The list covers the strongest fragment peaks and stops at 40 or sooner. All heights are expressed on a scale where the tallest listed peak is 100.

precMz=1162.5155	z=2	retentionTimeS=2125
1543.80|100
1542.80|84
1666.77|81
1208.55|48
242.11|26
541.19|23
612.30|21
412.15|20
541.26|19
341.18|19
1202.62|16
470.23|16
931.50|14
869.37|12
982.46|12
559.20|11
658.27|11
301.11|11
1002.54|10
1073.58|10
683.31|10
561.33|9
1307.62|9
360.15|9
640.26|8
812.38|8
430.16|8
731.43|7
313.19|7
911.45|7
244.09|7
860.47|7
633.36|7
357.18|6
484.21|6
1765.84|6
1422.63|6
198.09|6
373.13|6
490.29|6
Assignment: EGNQ(deam)EVPFDVPELWYEDEK (confidence 80%); alternatively EGN(deam)QEVPFDVPELWYEDEK (confidence 20%)
From protein: Leucine-rich PPR motif-containing protein, mitochondrial (LRPPRC, P42704); Position in protein: 1002-1020
Peak assignments (top candidate): 869.37 y6, 982.46 y7, 1208.55 y9, 1307.62 y10, 1422.63 y11, 1666.77 y13, 1765.84 y14, 301.11 b3, 430.16 b4, 559.20 b5, 658.27 b6, 412.15 b4-H2O, 541.19 b5-H2O, 640.26 b6-H2O, 360.15 int. PFD, 373.13 int. NQ(deam)E

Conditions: Source species: Homo sapiens. Sample conditions: run type: fraction series; strain: Hep3B; material: cells; health: hepatocellular carcinoma; method: Q Exactive, data-dependent LC-MS/MS; fraction: fraction 23. The method of fragmentation was HCD.